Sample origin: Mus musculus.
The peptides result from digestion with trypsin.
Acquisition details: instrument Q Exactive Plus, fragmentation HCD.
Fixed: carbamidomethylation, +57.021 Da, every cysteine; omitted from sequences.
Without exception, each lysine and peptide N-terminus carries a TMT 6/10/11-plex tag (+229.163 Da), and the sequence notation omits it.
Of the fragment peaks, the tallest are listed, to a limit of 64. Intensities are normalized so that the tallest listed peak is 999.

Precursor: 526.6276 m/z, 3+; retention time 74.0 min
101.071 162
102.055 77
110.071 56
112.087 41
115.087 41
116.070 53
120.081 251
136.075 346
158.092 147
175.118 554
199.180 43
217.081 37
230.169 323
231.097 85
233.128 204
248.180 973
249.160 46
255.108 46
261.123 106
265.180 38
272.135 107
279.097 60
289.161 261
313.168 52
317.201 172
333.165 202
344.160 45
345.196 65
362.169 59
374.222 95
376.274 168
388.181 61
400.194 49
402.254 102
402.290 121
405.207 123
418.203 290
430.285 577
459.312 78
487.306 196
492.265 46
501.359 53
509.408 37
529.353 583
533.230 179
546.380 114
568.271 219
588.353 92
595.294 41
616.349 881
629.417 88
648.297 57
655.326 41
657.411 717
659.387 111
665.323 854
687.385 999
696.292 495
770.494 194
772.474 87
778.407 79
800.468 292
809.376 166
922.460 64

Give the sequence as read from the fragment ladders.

The precursor's neutral mass is 1576.861 Da, given m/z 526.6276 and charge 3+.

The y ions, taken from the C-terminus, build up from water plus a proton (19.018):
y1 175.118: +156.100 = R
y3 405.207: +230.089 = a gap, perhaps E + T, or M + V
y4 568.271: +163.064 = Y
y5 665.323: +97.052 = P
y6 778.407: +113.084 = L/I
Difference between MH+ and the last y ion: 799.46 = a stretch of undetermined residues

b ladder from the N-terminus, baseline proton = 1.007:
b2 374.222: +373.215 = a gap, perhaps G + S, after taking off the terminal +229.16
b3 487.306: +113.084 = L/I
b4 616.349: +129.043 = E
b5 687.385: +71.036 = A
b6 800.468: +113.083 = L/I

Sequence with mass gaps: [373.215 Da]LEALLPY[230.089 Da]R. I and L are not distinguished.

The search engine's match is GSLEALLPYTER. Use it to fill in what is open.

373.215 = (tmt)-GS (calculated 373.216)
230.089 = TE (calculated 230.090)
The peptide's calculated mass is 1576.866 Da.

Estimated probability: 98%
Peak assignments: imm(E) at 102.055; imm(R-NH3) at 112.087; imm(Y) at 136.075; y1-NH3+ at 158.092; y1+ at 175.118; whole tag at 230.169; y5++ at 333.165; internal PYT-H2O at 344.160; internal PYT at 362.169; b2+ at 374.222; y3-NH3+ at 388.181; y3+ at 405.207; a3+ at 459.312; b3+ at 487.306; y4+ at 568.271; a4+ at 588.353; b4+ at 616.349; y5-NH3+ at 648.297; a5+ at 659.387; y5+ at 665.323; b5+ at 687.385; a6+ at 772.474; y6+ at 778.407; b6+ at 800.468